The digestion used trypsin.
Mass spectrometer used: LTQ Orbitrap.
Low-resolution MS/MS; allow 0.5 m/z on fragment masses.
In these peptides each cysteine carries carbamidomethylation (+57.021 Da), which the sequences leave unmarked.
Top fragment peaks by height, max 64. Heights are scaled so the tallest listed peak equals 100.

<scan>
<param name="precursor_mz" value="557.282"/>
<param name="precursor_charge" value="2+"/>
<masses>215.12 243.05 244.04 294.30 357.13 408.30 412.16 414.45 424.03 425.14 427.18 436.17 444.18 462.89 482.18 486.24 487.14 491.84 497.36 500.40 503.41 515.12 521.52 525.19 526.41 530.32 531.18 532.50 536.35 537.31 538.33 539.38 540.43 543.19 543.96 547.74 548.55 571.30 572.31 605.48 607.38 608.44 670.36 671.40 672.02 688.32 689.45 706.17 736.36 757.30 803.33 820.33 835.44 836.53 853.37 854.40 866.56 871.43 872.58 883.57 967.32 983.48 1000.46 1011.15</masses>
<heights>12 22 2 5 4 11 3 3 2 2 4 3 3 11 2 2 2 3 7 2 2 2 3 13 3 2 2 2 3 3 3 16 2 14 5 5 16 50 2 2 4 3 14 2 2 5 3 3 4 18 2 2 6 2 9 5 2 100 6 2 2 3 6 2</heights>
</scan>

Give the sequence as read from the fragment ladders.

Precursor at m/z 557.282 and 2+, hence neutral mass 1112.549 Da.

y ions in order from the C-terminus, measured from water plus a proton (19.018):
y2 294.30: +275.28 = a mass that would fit C(+57.02) + D, or F + K/Q, or K/Q + M(+15.99)
y3 408.30: +114.00 = N
y4 571.30: +163.00 = Y
y5 670.36: +99.06 = V
y6 757.30: +86.94 = S
y7 871.43: +114.13 = N
y8 1000.46: +129.03 = E
The gap from the last y ion to the whole peptide (MH+) is 113.10, which corresponds to L/I

b series read N-terminus first; origin at a proton (1.007):
b2 243.05: +242.04 = a mass that would fit E + L/I, or K/Q + N
b3 357.13: +114.08 = N
b4 444.18: +87.05 = S
b5 543.19: +99.01 = V

So far the sequence reads LENSVYN[275.28 Da], with masses in place of the unread parts. I and L are not distinguished.

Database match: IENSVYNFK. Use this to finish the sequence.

FK weighs 275.163, for the gap of 275.28.
The whole peptide comes to 1112.550 Da, against 1112.549 measured.

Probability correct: 99%
Peaks accounted for: y2 (294.30), y3 (408.30), y4 (571.30), y5 (670.36), y6 (757.30), y7 (871.43), y8 (1000.46), b2 (243.05), b3 (357.13), b4 (444.18), b5 (543.19), y7-H2O (853.37), y8-NH3 (983.48), b5-H2O (525.19), b6-H2O (688.32), a2 (215.12), parent-H2O^2 (548.55), y4 iso1 (572.31), y5 iso1 (671.40), y7 iso1 (872.58)